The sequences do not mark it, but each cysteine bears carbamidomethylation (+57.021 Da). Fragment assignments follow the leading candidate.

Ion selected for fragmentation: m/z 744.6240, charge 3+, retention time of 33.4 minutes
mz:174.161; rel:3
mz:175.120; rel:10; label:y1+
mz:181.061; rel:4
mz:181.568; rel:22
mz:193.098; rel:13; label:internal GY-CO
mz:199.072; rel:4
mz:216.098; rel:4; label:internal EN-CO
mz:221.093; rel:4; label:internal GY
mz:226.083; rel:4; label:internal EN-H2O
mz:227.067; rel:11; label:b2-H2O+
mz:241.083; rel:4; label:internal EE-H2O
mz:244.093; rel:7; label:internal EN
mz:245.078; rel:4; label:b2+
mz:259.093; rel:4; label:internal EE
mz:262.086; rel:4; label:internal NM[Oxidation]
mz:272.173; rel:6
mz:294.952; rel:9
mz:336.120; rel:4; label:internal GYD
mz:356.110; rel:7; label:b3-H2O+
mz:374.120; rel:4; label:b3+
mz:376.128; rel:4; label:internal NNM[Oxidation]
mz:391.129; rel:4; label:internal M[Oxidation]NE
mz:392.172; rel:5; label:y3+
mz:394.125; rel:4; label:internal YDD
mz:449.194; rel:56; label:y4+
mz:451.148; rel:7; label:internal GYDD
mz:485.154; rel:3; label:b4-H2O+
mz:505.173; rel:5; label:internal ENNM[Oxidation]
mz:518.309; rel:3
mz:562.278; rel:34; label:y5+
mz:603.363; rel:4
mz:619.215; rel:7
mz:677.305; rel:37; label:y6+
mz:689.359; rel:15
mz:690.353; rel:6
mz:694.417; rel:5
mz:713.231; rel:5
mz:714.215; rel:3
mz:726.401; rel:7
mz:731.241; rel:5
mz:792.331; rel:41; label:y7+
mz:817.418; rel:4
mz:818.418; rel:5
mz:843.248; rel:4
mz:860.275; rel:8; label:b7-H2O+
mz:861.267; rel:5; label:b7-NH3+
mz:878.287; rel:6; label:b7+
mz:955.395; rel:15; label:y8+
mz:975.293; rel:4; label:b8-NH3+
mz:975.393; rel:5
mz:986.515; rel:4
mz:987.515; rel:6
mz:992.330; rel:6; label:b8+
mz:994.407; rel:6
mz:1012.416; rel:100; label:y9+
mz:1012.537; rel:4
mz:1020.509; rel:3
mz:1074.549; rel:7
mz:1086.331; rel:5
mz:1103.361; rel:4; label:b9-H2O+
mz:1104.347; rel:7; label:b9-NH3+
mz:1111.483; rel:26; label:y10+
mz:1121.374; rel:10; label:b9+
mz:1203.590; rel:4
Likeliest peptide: EDEENNM[Oxidation]NEVGYDDIGGCR (99%)
PTMs: oxidation on M7
Backbone bonds with an ion: 13 of 18
Protein match: Cell division control protein 48 (CDC48, P25694)
Residues: 202-220
Protein's organism: Saccharomyces cerevisiae

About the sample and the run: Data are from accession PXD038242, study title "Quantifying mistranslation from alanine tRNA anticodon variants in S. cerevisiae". Species: Saccharomyces cerevisiae. Sample conditions: material: cells; medium: medium lacking leucine and uracil. The protease here was trypsin. The fragmentation method was HCD, and the measurements were made on Orbitrap Eclipse.